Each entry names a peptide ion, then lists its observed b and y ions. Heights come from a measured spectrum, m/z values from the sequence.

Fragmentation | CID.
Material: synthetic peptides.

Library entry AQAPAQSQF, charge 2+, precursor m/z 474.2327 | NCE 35
(166.086,14) y1; (200.103,9) b2; (271.140,21) b3
(294.145,3) y2; (368.193,2) b4; (381.177,81) y3
(439.230,8) b5; (509.235,7) y4; (567.289,100) b6
(580.273,2) y5; (654.321,5) b7; (677.325,34) y6
(748.362,3) y7; (782.379,22) b8

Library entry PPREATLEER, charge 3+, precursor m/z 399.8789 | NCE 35
(175.119,7) y1; (240.632,3) b4++; (273.648,3) y4++
(276.150,4) b5++; (304.162,33) y2; (326.674,9) b6++
(351.214,2) b3; (359.690,1) y6++; (383.216,7) b7++
(433.204,23) y3; (447.738,25) b8++; (502.262,4) y8++
(512.259,6) b9++; (546.288,10) y4; (551.294,100) b5
(647.336,2) y5; (652.341,4) b6; (765.425,2) b7

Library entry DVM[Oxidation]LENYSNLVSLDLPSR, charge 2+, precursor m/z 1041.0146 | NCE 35
(359.204,28) y3; (362.138,3) b3; (472.288,35) y4
(475.222,2) b4; (587.315,37) y5; (604.265,4) b5
(700.399,15) y6; (718.308,2) b6; (787.431,100) y7
(881.371,13) b7; (886.499,24) y8; (933.967,3) y16++
(968.403,5) b8; (999.583,9) y9; (1082.446,2) b9
(1113.626,9) y10; (1195.530,19) b10; (1200.658,23) y11
(1294.598,48) b11; (1363.722,10) y12; (1381.630,7) b12
(1477.765,22) y13; (1494.714,14) b13; (1606.807,4) y14
(1609.741,11) b14; (1719.891,2) y15; (1722.825,22) b15

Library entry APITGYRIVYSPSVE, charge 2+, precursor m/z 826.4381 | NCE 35
(247.129,2) y2; (334.161,1) y3; (383.229,1) b4
(431.214,53) y4; (440.250,1) b5; (518.246,50) y5
(603.314,4) b6; (611.335,1) b11++; (659.861,4) b12++
(681.309,22) y6; (685.851,2) y12++; (703.377,14) b13++
(752.912,34) b14++; (759.415,7) b7; (780.377,6) y7
(790.920,3) y14++; (872.499,11) b8; (893.461,4) y8
(971.567,64) b9; (1049.563,7) y9; (1134.631,100) b10
(1212.626,4) y10; (1221.663,83) b11; (1269.647,7) y11
(1370.695,8) y12; (1405.747,4) b13; (1483.779,1) y13